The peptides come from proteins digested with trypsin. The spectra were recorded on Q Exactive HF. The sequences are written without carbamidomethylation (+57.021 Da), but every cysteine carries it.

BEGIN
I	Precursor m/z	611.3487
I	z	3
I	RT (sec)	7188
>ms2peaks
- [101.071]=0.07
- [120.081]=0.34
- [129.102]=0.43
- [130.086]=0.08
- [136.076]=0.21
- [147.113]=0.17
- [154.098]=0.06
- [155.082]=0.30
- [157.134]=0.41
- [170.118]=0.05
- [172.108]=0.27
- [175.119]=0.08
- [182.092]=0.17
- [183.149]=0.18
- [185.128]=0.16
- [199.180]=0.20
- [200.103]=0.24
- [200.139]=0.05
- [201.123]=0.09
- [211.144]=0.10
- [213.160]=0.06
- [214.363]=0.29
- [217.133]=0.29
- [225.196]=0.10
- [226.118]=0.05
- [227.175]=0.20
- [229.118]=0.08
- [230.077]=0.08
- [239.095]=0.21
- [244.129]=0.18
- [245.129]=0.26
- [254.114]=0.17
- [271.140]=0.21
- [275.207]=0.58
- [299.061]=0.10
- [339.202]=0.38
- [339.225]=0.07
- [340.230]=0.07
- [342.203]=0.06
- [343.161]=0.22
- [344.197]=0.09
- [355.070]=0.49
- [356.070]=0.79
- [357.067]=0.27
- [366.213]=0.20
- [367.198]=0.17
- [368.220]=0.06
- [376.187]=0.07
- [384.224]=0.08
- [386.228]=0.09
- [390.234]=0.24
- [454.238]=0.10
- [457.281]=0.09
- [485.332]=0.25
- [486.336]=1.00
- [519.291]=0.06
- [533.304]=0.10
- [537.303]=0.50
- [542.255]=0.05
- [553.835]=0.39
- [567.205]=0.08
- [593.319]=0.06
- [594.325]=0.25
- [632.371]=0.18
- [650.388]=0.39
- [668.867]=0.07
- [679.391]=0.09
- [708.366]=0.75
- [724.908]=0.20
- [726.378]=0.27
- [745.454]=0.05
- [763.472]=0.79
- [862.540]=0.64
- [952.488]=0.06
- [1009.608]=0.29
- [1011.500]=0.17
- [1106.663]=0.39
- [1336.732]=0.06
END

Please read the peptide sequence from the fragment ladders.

The precursor ion (m/z 611.3487, charge 3+) has a neutral mass of 1831.024 Da.

y ions, from the C-terminus, starting at water plus a proton (19.018):
y1 147.113: +128.095 = K
y2 275.207: +128.094 = K
y3 390.234: +115.027 = D
y4 537.303: +147.069 = F
y5 650.388: +113.085 = L/I
y6 763.472: +113.084 = L/I
y7 862.540: +99.068 = V
y8 1009.608: +147.068 = F
y9 1106.663: +97.055 = P
From the last y ion to the whole peptide (MH+): 725.37 = an open gap

The b series goes from the N-terminus, and its starting value is a proton (1.007):
b2 200.103: +199.096 = a gap that fits A + Q (order open)
b3 271.140: +71.037 = A
b4 384.224: +113.084 = L/I
b ion 726.378: +342.154 = an open gap

These steps get as far as [199.096]AL[342.154]PFVLLFDKK, leaving the gaps open. Each L may be isoleucine.

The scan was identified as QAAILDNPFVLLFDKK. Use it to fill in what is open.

Gap 199.096 -> QA (199.096)
Gap 342.154 -> LDN (342.154)
Whole peptide: calculated 1831.024 Da, measured 1831.024.

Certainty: 0.99
Annotation: 101.071 (a1), 120.081 (F immonium), 129.102 (y1-H2O), 130.086 (y1-NH3), 147.113 (y1), 157.134 (internal AI-CO), 172.108 (a2), 182.092 (b2-H2O), 185.128 (internal AI), 199.180 (internal IL-CO), 200.103 (b2), 201.123 (internal LD-CO), 213.160 (internal VL), 217.133 (internal PF-CO), 227.175 (internal IL), 229.118 (internal LD), 230.077 (internal DN), 244.129 (internal DK), 245.129 (internal PF), 254.114 (b3-NH3), 271.140 (b3), 275.207 (y2), 342.203 (internal ILD), 343.161 (internal LDN), 344.197 (internal PFV), 366.213 (b4-H2O), 367.198 (b4-NH3), 376.187 (internal LFD), 384.224 (b4), 390.234 (y3), 457.281 (internal PFVL), 519.291 (y4-H2O), 537.303 (y4), 553.835 (y9 2+), 594.325 (b6-H2O), 632.371 (y5-H2O), 650.388 (y5), 708.366 (b7-H2O), 724.908 (y12 2+), 726.378 (b7), 745.454 (y6-H2O), 763.472 (y6), 862.540 (y7), 952.488 (b9-H2O), 1009.608 (y8), 1106.663 (y9)